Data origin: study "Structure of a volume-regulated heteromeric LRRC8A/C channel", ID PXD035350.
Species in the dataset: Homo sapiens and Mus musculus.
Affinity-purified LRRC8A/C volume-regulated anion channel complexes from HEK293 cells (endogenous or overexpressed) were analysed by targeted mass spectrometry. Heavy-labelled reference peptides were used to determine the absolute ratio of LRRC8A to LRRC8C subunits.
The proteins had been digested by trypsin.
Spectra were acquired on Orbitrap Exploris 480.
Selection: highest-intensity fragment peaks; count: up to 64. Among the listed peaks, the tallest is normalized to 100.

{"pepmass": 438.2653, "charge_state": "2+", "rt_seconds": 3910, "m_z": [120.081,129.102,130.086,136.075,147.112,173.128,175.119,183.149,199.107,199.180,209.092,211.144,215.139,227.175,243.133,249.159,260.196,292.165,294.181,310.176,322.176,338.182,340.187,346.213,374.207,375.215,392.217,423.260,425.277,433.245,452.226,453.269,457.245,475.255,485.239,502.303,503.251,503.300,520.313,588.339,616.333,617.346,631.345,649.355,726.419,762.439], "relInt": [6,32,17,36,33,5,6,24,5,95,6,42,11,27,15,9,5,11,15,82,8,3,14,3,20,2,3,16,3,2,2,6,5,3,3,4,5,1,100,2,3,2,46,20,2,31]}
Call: ILEPLYK
P(correct): 0.99
Modified residues: none; Chemical formula: C43H70N8O11; Monoisotopic mass: 874.5164 Da; Precursor error: -0.4 ppm; Intensity explained: 88%; Bond coverage: 6 of 6; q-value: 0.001; Measured neutral mass: 874.516 Da; Cleavage: one end was not made by the enzyme; Order taken from the database: none
Ions assigned: y1 at 147.11 | y2 at 310.18 | y3 at 423.26 | y4 at 520.31 | y5 at 649.36 | y6 at 762.44 | b2 at 227.18 | b4 at 453.27 | y1-H2O at 129.10 | y1-NH3 at 130.09 | y2-H2O at 292.17 | y4-H2O at 502.30 | y5-H2O at 631.35 | a2 at 199.18 | a4 at 425.28 | PL-CO internal at 183.15 | PL internal at 211.14 | LE-CO internal at 215.14 | LE internal at 243.13 | LEP-H2O internal at 322.18 | LEP internal at 340.19 | PLY internal at 374.21 | EPLY internal at 503.25 | imm Y at 136.08